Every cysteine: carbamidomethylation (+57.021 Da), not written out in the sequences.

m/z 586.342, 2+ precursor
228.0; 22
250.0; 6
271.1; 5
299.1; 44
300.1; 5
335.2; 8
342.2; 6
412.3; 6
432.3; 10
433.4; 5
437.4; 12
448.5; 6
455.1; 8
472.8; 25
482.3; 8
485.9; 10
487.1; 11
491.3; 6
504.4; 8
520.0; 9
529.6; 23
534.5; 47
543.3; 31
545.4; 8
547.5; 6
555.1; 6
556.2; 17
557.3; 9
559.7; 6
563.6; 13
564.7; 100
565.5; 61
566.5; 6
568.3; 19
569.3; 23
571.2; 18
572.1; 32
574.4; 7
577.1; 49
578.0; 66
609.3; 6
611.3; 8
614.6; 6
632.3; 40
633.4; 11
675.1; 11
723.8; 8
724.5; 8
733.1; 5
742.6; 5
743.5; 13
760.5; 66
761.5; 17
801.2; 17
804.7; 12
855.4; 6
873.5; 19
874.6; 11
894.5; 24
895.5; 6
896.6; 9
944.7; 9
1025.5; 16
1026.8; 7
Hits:
1) [+43.0058]-ALAIQSLREK (highly likely, 85%)
Molecular formula: C50H90N16O16; Calculated mass: 1170.6721 Da; Share of listed intensity explained: 35%; Cleavages seen: 8 of 9; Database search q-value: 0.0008; Precursor neutral mass: 1170.669 Da; Residues whose order the peaks leave open: A1-L2
Assigned peaks: b2 at 228.0, a3 at 271.1, b3 at 299.1, b4 at 412.3, y3 at 432.3, y7++ at 437.4, y8++ at 472.8, y4 at 545.4, precursor-H2O++ at 577.1, b6-H2O at 609.3, y5 at 632.3, y5 isotope at 633.4, y6 at 760.5, y6 isotope at 761.5, y7-H2O at 855.4, y7 at 873.5, y7 isotope at 874.6, b8 at 896.6, b9 at 1025.5

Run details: Organism of origin: Bacillus subtilis subsp. subtilis str. 168. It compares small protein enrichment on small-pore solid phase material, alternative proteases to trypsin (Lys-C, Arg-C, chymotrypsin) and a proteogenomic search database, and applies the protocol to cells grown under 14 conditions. Conditions of this sample: strain: 168 trp+; material: cells; extract: Lys-C digest; method: LTQ Orbitrap Elite, CID. The proteins had been digested by trypsin. The method of fragmentation was CID. Fragments were measured at unit resolution, so match them within 0.5 m/z.